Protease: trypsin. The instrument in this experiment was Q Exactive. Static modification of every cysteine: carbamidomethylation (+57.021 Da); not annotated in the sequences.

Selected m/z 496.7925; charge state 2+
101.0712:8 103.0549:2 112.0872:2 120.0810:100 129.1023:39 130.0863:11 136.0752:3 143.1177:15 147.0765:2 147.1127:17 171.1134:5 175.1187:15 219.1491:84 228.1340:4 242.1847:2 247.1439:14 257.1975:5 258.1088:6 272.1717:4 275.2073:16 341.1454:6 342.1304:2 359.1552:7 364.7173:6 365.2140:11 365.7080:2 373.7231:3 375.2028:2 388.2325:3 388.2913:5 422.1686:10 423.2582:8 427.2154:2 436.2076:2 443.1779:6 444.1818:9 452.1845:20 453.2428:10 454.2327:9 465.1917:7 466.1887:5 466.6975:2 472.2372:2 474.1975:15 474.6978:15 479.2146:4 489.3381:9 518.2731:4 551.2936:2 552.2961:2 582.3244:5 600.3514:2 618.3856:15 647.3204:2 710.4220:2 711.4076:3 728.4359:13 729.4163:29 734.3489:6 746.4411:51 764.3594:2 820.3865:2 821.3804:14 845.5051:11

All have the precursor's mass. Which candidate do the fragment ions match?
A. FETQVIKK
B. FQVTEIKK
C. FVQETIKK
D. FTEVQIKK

Final answer: C, FVQETIKK.

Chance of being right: 99%
Peak assignments:
101.0712 → Q immonium
120.0810 → F immonium
129.1023 → y_1-H2O
130.0863 → y_1-NH3
147.1127 → y_1
219.1491 → a_2
228.1340 → internal VQ
242.1847 → internal IK
247.1439 → b_2
257.1975 → y_2-H2O
258.1088 → internal QE
275.2073 → y_2
341.1454 → internal QET-H2O
359.1552 → internal QET
364.7173 → y_6-H2O²⁺
365.2140 → y_6-NH3²⁺
373.7231 → y_6²⁺
375.2028 → b_3
388.2913 → y_3
423.2582 → y_7²⁺
472.2372 → internal QETI
489.3381 → y_4
618.3856 → y_5
728.4359 → y_6-H2O
729.4163 → y_6-NH3
746.4411 → y_6
845.5051 → y_7